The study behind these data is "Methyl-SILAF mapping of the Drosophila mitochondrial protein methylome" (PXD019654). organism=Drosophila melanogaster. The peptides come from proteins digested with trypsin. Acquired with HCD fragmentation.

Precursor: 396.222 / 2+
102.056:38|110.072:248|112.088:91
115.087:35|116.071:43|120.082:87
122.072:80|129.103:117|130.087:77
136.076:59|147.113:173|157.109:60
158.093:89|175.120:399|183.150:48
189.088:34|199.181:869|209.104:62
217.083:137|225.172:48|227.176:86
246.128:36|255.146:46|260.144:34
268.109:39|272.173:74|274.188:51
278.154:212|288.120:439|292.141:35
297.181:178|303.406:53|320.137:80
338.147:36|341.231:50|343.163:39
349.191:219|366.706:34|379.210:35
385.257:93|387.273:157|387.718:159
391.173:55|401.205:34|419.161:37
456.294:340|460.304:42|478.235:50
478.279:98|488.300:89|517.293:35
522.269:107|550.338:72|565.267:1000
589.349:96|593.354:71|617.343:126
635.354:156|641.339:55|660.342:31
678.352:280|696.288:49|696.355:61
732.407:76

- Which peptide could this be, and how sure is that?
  {"LISEAMK": "99%"}

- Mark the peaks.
  y1+ at 147.113; y2+ at 278.154; y3+ at 349.191; y4+ at 478.235; y5+ at 565.267; y6+ at 678.352; b2+ at 227.176; y1-H2O+ at 129.103; y1-NH3+ at 130.087; y2-H2O+ at 260.144; y6-H2O+ at 660.342; a2+ at 199.181; internal SEA at 288.120; internal ISEA at 401.205; internal SEAM at 419.161; imm E at 102.056

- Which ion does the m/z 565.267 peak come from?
  The ion y5+ accounts for m/z 565.267: the last 5 residues (SEAMK), charge 1+.

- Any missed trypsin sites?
  No, none.

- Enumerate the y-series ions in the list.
  y1, y2, y3, y4, y5 and y6.

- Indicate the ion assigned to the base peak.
  m/z 565.267 = y5+; the last 5 residues (SEAMK), charge 1+.